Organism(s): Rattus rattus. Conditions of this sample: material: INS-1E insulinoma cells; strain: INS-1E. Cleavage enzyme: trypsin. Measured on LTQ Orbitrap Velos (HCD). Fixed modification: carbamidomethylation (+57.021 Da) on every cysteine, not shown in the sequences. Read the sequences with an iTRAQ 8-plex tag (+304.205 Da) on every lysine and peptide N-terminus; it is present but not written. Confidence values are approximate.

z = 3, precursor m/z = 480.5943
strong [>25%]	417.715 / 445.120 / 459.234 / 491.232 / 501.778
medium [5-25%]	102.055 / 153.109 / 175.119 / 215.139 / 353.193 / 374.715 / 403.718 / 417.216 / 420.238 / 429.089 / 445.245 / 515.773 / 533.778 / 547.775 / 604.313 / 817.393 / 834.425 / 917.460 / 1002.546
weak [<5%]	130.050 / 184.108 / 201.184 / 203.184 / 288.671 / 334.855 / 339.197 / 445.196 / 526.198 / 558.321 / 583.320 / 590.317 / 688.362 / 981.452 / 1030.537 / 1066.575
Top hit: DREEM[Oxidation]LIIT
Est. probability: 0.99
Could also be: none found
Modified residues: oxidation on M5
Calculated mass: 1438.7644 Da
Cleavages seen: 7 of 8
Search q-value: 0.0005
Protein: Intraflagellar transport protein 22 homolog (Ift22, Q5FVJ7)
Measured neutral mass: 1438.761 Da
Peak annotations: 420.238 b1, 288.671 b2++, 353.193 b3++, 834.425 b4, 417.715 b4++, 981.452 b5, 491.232 b5++, 547.775 b6++, 604.313 b7++, 102.055 y1-H2O, 215.139 y2-H2O, 558.321 b2-H2O, 817.393 b4-NH3, 917.460 b5-CH4SO, 1030.537 b6-CH4SO